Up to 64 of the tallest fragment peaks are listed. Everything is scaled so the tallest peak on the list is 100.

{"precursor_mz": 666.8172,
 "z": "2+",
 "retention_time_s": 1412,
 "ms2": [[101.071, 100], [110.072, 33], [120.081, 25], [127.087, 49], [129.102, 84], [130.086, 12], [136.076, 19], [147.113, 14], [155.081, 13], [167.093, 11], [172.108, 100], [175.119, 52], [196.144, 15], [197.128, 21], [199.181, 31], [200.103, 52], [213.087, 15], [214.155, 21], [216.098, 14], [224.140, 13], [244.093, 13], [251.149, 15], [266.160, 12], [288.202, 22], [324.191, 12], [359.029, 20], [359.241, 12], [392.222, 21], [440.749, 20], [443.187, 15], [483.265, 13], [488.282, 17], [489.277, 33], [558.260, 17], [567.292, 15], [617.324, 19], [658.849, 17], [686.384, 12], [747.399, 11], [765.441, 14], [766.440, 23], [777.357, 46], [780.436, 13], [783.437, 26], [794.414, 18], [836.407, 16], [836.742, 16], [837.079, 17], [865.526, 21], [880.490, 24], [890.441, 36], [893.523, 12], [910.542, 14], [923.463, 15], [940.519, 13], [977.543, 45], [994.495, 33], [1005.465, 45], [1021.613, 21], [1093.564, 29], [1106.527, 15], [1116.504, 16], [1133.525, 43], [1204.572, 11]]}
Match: (cam)-AAQDLC(cam)EEALR [fairly high]
Molecular formula: C53H89N17O21S
Theoretical neutral mass: 1331.6140 Da
Precursor mass error: +4.4 ppm
Intensity explained: 38%
Backbone bonds with an ion: 10 of 10
Protein: Pre-mRNA-processing factor 6 (PRPF6, O94906)
Position in protein: 693-703
Protein's organism: Homo sapiens
Precursor neutral mass: 1331.620 Da
Residues the ladder does not order: none
What each peak is: y1 +R 175.119, y2 +L 288.202, y3 +A 359.241, y4 +E 488.282, y5 +E 617.324, y6 +C(cam) 777.357, y7 +L 890.441, y8 +D 1005.465, y9 +Q 1133.525, y10 +A 1204.572, b2 +(cam)-AA 200.103, b4 +QD 443.187, y9-NH3 1116.504, y9-H2O 2+ 558.260, a1 101.071, a2 172.108

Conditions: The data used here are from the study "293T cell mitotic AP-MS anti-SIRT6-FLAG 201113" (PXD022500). Derived from Homo sapiens. Sample conditions: strain: HEK293T; material: cells; treatment: paclitaxel (mitotic arrest); time: mitosis; medium: DMEM with 10% fetal bovine serum; extract: anti-FLAG immunoprecipitation, in-gel digest. Proteolysis: trypsin. Tandem mass spectra were obtained on Q Exactive HF by means of HCD fragmentation.